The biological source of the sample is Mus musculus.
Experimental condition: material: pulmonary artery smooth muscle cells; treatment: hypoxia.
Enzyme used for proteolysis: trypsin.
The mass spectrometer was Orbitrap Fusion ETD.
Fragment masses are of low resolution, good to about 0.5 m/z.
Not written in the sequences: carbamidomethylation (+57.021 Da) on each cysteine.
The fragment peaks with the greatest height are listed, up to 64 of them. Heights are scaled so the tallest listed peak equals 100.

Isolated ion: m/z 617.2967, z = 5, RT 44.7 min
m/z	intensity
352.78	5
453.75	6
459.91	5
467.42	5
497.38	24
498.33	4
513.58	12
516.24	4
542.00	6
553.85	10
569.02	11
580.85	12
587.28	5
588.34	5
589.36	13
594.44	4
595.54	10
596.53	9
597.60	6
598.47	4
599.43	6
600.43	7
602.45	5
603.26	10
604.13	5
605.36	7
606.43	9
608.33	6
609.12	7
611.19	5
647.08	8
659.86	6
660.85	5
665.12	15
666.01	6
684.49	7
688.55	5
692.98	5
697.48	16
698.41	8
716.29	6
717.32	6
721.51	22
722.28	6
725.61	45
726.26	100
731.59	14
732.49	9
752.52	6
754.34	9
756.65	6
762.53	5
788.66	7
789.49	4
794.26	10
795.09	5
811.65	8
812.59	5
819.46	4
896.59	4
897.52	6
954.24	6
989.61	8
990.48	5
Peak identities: y(4) at 516.24, y(5) at 603.26, y(7) at 819.46, y(9)^2 at 497.38, y(10)^2 at 553.85, y(11)^2 at 589.36, b(18)^3 at 697.48, b(19)^3 at 726.26, y(5) iso1 at 604.13
Likeliest peptide: AINEAYKEDYHKSLENALSSDTSGHFR
Assignment confidence: 0.90
Lower-ranked matches: none
PTMs: none | Molecular formula: C133H200N38O47 | Monoisotopic mass: 3081.4428 Da | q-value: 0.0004 | Neutral mass: 3081.447 Da | Residues the ladder does not order: A1-N16, D21-T22, G24-R27